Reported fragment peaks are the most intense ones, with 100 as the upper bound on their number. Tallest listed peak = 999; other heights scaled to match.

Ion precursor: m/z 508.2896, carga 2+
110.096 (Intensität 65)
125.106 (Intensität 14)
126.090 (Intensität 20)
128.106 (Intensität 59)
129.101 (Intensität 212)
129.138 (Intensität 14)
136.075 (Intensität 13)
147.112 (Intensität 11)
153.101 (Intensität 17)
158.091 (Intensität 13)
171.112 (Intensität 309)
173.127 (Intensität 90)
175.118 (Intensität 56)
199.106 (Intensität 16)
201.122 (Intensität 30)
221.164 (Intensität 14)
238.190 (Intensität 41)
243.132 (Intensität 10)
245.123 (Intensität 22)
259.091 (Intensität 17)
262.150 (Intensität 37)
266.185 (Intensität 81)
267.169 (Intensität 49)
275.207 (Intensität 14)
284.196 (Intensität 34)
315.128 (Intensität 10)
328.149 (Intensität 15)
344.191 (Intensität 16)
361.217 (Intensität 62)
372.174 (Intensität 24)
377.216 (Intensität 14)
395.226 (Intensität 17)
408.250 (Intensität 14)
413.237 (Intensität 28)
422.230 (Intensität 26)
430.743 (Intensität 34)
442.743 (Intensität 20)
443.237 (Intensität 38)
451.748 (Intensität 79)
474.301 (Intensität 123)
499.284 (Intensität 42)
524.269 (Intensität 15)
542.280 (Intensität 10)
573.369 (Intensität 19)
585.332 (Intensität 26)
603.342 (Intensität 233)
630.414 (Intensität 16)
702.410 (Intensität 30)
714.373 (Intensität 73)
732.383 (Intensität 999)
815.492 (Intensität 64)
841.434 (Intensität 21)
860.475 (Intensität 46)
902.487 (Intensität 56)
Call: [Acetyl]-LKEEIVSR - very likely
PTMs: acetylation on the N-terminus
Calculated monoisotopic mass: 1014.5710 Da
Bonds covered: 7 of 7
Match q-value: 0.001
Protein: Nicotinamide phosphoribosyltransferase (Fjoh_0745, A5FLZ1)
Matched peaks:
175.118 → y1 +R
262.150 → y2 +S
361.217 → y3 +V
474.301 → y4 +I
603.342 → y5 +E
732.383 → y6 +E
860.475 → y7 +K
430.743 → y7^2
284.196 → b2 +[Acetyl]-LK
413.237 → b3 +E
542.280 → b4 +E
158.091 → y1-NH3
245.123 → y2-NH3
344.191 → y3-NH3
585.332 → y5-H2O
714.373 → y6-H2O
422.230 → y7-NH3^2
266.185 → b2-H2O
267.169 → b2-NH3
395.226 → b3-H2O
524.269 → b4-H2O
128.106 → a1
499.284 → parent-H2O^2
243.132 → int EI
259.091 → int EE
372.174 → int EEI

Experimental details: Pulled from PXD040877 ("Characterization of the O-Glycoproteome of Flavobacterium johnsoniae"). The sample is from Flavobacterium johnsoniae UW101. Sample conditions: strain: UW101; material: soluble fraction; extract: SDS-PAGE gel bands, trypsin digest. The protein sample was treated with trypsin for digestion. MS/MS acquired on Orbitrap Fusion Lumos.